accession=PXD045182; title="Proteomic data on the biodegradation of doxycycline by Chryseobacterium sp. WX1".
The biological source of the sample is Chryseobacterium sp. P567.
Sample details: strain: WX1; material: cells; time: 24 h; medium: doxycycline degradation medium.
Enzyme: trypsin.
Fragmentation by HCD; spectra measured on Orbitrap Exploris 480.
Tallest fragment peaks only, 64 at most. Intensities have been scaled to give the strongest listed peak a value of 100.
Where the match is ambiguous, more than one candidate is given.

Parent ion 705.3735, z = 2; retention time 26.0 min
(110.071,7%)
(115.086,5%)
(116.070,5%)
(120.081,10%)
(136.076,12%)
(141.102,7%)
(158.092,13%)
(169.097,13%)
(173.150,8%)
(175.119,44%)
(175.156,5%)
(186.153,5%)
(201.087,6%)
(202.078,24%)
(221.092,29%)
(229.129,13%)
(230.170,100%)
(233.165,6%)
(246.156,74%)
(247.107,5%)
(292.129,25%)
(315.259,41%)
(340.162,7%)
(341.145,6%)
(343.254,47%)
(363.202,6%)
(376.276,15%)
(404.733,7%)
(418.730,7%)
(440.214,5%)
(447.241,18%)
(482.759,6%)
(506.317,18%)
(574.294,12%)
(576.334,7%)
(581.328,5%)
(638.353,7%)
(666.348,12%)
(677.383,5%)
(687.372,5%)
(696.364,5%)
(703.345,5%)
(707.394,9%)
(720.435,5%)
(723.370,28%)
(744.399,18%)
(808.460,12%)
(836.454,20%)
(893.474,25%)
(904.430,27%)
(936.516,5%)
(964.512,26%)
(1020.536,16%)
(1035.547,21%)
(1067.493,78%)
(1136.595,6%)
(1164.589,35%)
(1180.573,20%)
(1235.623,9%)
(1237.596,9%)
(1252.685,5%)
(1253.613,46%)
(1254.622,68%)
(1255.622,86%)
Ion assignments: y_1 +R (175.119), y_2 +A (246.156), y_6 (574.294), y_7 +I (687.372), y_8 +G (744.399), y_9 +C[Carbamidomethyl] (904.430), y_10 +Y (1067.493), b_1 +[TMT6plex]-L (343.254), b_2 +Y (506.317), b_3 +C[Carbamidomethyl] (666.348), b_4 +G (723.370), b_5 +I (836.454), b_6 +G (893.474), b_7 +A (964.512), b_8 +A (1035.547), b_9 +E (1164.589), b_10 +A (1235.623), y_1-17 (158.092), y_2-17 (229.129), a_1 (315.259), a_3 (638.353), a_5 (808.460), a_7 (936.516), a_9 (1136.595), precursor-18^2+ (696.364), internal AE (201.087), immonium Y (136.076), whole tag (230.170)
Likeliest peptide: [TMT6plex]-LYC[Carbamidomethyl]GIGAAEAR (prob. 99%)
Mods: a TMT 6/10/11-plex tag on the N-terminus and carbamidomethylation on C3; Elemental formula: C58[13C]4H101N16[15N]O18S; Monoisotopic mass: 1408.7336 Da; Bond coverage: 10 of 10; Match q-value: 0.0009; Protein: Ubiquinone-dependent pyruvate dehydrogenase (EU348_13655, A0A411DP70); Location: 204-214; Measured neutral mass: 1408.732 Da; Termini: one end was not made by the enzyme